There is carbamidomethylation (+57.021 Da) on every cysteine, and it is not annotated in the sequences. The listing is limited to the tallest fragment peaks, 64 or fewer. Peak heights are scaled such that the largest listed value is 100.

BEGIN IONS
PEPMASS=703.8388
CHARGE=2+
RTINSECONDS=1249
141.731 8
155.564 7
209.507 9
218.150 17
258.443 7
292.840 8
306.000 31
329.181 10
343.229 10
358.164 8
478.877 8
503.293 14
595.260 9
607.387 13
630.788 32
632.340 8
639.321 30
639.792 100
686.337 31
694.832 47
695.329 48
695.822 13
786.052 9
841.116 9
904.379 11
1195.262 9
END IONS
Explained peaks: y2 (218.150), y4 (503.293), y5 (632.340), y10^2 (639.321), b7 (904.379), b9^2 (595.260), b10^2 (630.788), prec-18^2 (694.832), prec-17^2 (695.329)
Top hit: ERICSEEERAK [0.98]
Modified residues: only the fixed ones
Elemental formula: C55H95N19O22S
Mass error: +0.8 ppm
Share of listed intensity explained: 43%
Bonds covered: 5 of 10
From protein: MICOS complex subunit MIC19 (CHCHD3, Q9NX63)
Residues: 109-119
Species: Homo sapiens
Stretches of unproven order: R2-E6, E8-R9

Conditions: The sample under study is from Homo sapiens. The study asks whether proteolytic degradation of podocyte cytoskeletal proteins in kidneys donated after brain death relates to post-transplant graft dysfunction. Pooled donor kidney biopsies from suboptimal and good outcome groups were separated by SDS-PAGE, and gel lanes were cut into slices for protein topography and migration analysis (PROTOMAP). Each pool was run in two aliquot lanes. Experimental condition: run type: fraction series; material: kidney cortex biopsy, pooled; fraction: gel slice 19. Proteolysis was carried out with trypsin. Analysis was carried out on Q Exactive HF.